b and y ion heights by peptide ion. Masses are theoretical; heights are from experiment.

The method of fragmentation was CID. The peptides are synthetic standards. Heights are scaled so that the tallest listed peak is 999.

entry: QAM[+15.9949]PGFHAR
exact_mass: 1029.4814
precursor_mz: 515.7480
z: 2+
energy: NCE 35
# ProductMz, int, Ion
175.1190, 92, y1
200.1030, 73, b2
246.1561, 74, y2
294.1561, 26, y5(2+)
342.6824, 134, y6(2+)
347.1384, 302, b3
383.2150, 195, y3
393.1736, 131, b7(2+)
416.2001, 266, y7(2+)
444.1911, 89, b4
451.7187, 154, y8(2+)
501.2126, 110, b5
530.2834, 56, y4
587.3049, 72, y5
648.2810, 276, b6
684.3576, 999, y6
785.3399, 111, b7
831.3930, 154, y7
856.3770, 46, b8
902.4301, 37, y8

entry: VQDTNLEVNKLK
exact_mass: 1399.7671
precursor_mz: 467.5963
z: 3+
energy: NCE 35
# ProductMz, int, Ion
147.1128, 5, y1
228.1343, 120, b2
251.6710, 3, y4(2+)
260.1969, 4, y2
301.2052, 22, y5(2+)
343.1612, 17, b3
365.7265, 11, y6(2+)
388.2918, 5, y3
422.2686, 10, y7(2+)
444.2089, 8, b4
479.2900, 10, y8(2+)
502.3347, 41, y4
529.8138, 90, y9(2+)
558.2518, 38, b5
571.2960, 7, b10(2+)
587.3273, 999, y10(2+)
601.4032, 75, y5
627.8381, 12, b11(2+)
651.3566, 506, y11(2+)
671.3359, 33, b6
730.4457, 39, y6
800.3785, 14, b7
843.5298, 2, y7
899.4469, 3, b8
957.5728, 2, y8
1013.4898, 3, b9
1058.6205, 1, y9
1141.5848, 1, b10

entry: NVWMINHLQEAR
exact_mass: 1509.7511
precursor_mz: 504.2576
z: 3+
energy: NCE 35
# ProductMz, int, Ion
175.1190, 2, y1
188.1030, 1, y3(2+)
214.1186, 71, b2
246.1561, 9, y2
252.1323, 1, y4(2+)
308.6743, 2, y5(2+)
375.1987, 4, y3
377.2037, 6, y6(2+)
400.1979, 28, b3
434.2252, 15, y7(2+)
448.2158, 4, b7(2+)
490.7672, 44, y8(2+)
503.2572, 1, y4
531.2384, 9, b4
556.2875, 117, y9(2+)
568.7871, 3, b9(2+)
616.3413, 6, y5
633.3084, 14, b10(2+)
644.3225, 6, b5
649.3271, 999, y10(2+)
668.8270, 2, b11(2+)
698.8613, 10, y11(2+)
753.4002, 1, y6
758.3654, 2, b6
867.4431, 1, y7
895.4243, 1, b7
980.5272, 1, y8

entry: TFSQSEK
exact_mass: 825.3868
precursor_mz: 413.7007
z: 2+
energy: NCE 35
# ProductMz, int, Ion
147.1128, 27, y1
246.1266, 2, y4(2+)
249.1234, 318, b2
276.1554, 14, y2
336.1554, 99, b3
363.1768, 49, y6(2+)
363.1874, 49, y3
464.2140, 23, b4
491.2460, 27, y4
551.2460, 11, b5
578.2780, 999, y5
680.2886, 25, b6
725.3464, 16, y6

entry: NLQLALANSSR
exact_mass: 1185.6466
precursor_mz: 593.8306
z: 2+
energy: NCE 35
# ProductMz, int, Ion
175.1190, 12, y1
228.1343, 155, b2
262.1510, 125, y2
324.1772, 1, y6(2+)
349.1830, 201, y3
356.1928, 418, b3
359.6957, 6, y7(2+)
416.2378, 6, y8(2+)
463.2259, 885, y4
469.2769, 524, b4
480.2671, 379, y9(2+)
534.2631, 999, y5
536.8091, 112, y10(2+)
540.3140, 515, b5
647.3471, 810, y6
653.3981, 611, b6
718.3842, 935, y7
724.4352, 444, b7
831.4683, 795, y8
838.4781, 117, b8
925.5101, 140, b9
959.5269, 505, y9
1012.5422, 29, b10
1072.6110, 5, y10

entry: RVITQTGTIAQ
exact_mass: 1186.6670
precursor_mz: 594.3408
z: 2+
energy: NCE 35
# ProductMz, int, Ion
218.1135, 294, y2
256.1768, 16, b2
331.1976, 88, y3
350.2110, 2, b6(2+)
369.2609, 185, b3
429.2456, 27, b8(2+)
432.2453, 30, y4
470.3085, 70, b4
485.7876, 180, b9(2+)
489.2667, 90, y5
521.3062, 594, b10(2+)
598.3671, 82, b5
699.4148, 139, b6
718.3730, 46, y7
756.4363, 54, b7
819.4207, 163, y8
857.4839, 245, b8
932.5048, 20, y9
970.5680, 999, b9
1031.5731, 1, y10
1041.6051, 801, b10

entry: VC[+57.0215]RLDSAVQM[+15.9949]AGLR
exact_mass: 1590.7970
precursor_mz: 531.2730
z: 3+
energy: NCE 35
# ProductMz, int, Ion
173.1159, 1, y3(2+)
175.1190, 51, y1
208.6074, 1, b3(2+)
208.6344, 1, y4(2+)
260.1064, 11, b2
265.1494, 2, b4(2+)
282.1521, 46, y5(2+)
288.2030, 49, y2
322.6629, 38, b5(2+)
345.2245, 300, y3
346.1814, 364, y6(2+)
366.1789, 18, b6(2+)
395.7156, 307, y7(2+)
401.6974, 280, b7(2+)
416.2075, 407, b3
416.2616, 407, y4
431.2342, 59, y8(2+)
474.7502, 51, y9(2+)
515.2609, 255, b9(2+)
529.2915, 1, b4
532.2637, 1, y10(2+)
563.2970, 522, y5
588.7786, 243, b10(2+)
588.8057, 243, y11(2+)
624.2972, 164, b11(2+)
644.3185, 99, b5
652.8079, 46, b12(2+)
666.8563, 37, y12(2+)
691.3556, 999, y6
709.3500, 64, b13(2+)
731.3505, 42, b6
746.8716, 50, y13(2+)
790.4240, 116, y7
802.3876, 524, b7
861.4611, 12, y8
901.4560, 229, b8
948.4931, 9, y9
1029.5146, 27, b9
1063.5200, 1, y10
1176.5500, 1, b10
1176.6041, 1, y11
1304.6085, 1, b12